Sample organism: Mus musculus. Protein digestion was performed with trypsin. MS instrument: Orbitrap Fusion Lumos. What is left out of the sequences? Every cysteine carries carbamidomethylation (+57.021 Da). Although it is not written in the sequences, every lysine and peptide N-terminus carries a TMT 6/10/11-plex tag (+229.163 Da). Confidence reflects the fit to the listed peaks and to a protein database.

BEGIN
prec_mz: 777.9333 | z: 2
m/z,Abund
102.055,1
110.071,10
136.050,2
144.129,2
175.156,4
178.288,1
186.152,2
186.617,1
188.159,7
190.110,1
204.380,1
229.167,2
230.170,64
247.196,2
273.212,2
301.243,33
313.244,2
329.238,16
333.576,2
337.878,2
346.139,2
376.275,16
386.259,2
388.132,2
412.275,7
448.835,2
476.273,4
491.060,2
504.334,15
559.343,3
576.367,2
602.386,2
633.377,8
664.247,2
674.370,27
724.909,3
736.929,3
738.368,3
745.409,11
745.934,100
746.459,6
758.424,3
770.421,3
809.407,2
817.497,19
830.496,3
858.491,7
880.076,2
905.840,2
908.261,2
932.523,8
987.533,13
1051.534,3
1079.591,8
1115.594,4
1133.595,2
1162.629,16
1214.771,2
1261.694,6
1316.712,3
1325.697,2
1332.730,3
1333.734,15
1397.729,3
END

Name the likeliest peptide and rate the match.
VM(+15.99)FDALEQK
ID confidence: 0.99

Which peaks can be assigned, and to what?
imm. E 102.06
tag ion 230.17
a(1) 301.24
b(1) 329.24
y(1) 376.28
b(2)-CH4SO 412.28
b(2) 476.27
y(2) 504.33
b(3)-CH4SO 559.34
y(3) 633.38
b(4)-CH4SO 674.37
b(4) 738.37
b(5)-CH4SO 745.41
parent-CH4SO^2 745.93
y(4) 746.46
b(5) 809.41
y(5) 817.50
b(6)-CH4SO 858.49
y(6) 932.52
b(7)-CH4SO 987.53
b(7) 1051.53
y(7) 1079.59
b(8)-CH4SO 1115.59
y(8)-CH4SO 1162.63

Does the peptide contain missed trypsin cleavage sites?
There are none.

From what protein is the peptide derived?
Ubiquitin carboxyl-terminal hydrolase 47 (Usp47, Q8BY87), residues 279 to 287.